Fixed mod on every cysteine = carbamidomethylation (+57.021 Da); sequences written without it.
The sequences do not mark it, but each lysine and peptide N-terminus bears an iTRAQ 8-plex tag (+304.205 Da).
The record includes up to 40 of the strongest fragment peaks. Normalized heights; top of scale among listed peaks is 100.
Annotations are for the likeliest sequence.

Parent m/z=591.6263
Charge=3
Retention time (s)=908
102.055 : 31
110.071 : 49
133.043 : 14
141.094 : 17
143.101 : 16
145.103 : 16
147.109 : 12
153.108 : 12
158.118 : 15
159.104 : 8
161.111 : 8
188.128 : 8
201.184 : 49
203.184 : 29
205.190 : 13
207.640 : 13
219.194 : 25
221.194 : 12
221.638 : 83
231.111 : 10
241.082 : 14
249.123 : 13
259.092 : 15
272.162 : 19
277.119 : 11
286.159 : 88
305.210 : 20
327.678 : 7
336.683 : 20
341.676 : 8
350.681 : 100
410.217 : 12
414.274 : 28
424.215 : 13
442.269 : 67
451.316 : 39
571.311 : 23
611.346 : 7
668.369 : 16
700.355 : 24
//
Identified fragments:
451.32	y1+
611.35	y2+
668.37	y3+
442.27	b1+
221.64	b1++
571.31	b2+
286.16	b2++
700.36	b3+
350.68	b3++
424.22	b4++
341.68	b3-H2O++
414.27	a1+
241.08	int(EE-H2O)
249.12	int(EF-CO)
259.09	int(EE)
277.12	int(EF)
102.06	imm(E)
110.07	imm(H)
133.04	imm(C(cam))
305.21	intact tag
Best candidate: HEEFEEGCK (99%)
Modifications: only the fixed ones | Chemical formula: C62[13C]14H117N19[15N]2O25S | Calculated monoisotopic mass: 1771.8661 Da | Share of listed intensity explained: 67% | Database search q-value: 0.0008 | Protein: Glyoxalase domain-containing protein 4 (Glod4, Q5I0D1) | Location: 34-42 | Precursor neutral mass: 1771.857 Da | Residues whose order the peaks leave open: none

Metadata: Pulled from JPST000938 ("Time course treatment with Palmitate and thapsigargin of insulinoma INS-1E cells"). The sample is from Rattus rattus. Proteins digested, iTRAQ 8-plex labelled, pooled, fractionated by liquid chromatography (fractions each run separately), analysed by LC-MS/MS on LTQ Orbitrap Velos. Conditions of this sample: material: INS-1E insulinoma cells; strain: INS-1E. The peptides result from digestion with trypsin. Acquired on LTQ Orbitrap Velos with HCD.